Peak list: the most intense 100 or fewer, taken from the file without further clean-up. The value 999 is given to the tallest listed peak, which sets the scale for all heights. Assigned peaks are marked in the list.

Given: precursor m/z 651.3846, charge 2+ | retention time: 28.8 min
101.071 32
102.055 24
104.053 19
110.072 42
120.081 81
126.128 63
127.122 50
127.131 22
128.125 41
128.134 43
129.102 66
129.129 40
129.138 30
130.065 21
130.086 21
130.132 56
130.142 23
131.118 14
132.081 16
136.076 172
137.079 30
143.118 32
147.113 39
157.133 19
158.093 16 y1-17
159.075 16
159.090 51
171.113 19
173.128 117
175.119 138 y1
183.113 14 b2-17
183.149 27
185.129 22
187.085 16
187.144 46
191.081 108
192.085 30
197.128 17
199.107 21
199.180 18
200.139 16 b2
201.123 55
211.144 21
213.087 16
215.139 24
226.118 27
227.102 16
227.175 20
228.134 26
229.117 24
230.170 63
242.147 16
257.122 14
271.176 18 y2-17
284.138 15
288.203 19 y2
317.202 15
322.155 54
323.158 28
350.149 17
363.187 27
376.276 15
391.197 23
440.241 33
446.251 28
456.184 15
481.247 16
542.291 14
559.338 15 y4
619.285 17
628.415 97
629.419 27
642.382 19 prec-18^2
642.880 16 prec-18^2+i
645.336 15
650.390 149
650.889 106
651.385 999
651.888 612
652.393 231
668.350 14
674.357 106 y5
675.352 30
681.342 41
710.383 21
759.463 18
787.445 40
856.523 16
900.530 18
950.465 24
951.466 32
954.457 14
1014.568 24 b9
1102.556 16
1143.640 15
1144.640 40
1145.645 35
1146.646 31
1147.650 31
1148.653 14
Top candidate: KAILTTDDRIR
P(correct): 0.45
Also possible: TLPRRYPELR selected as M+1, probability 0.10

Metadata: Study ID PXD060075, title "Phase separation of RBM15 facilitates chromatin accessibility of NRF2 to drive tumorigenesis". Sample origin: Homo sapiens. The sample: extract: immunoprecipitate, in-gel digest. The peptides come from proteins digested with trypsin. Instrument = Q Exactive; fragmentation = HCD.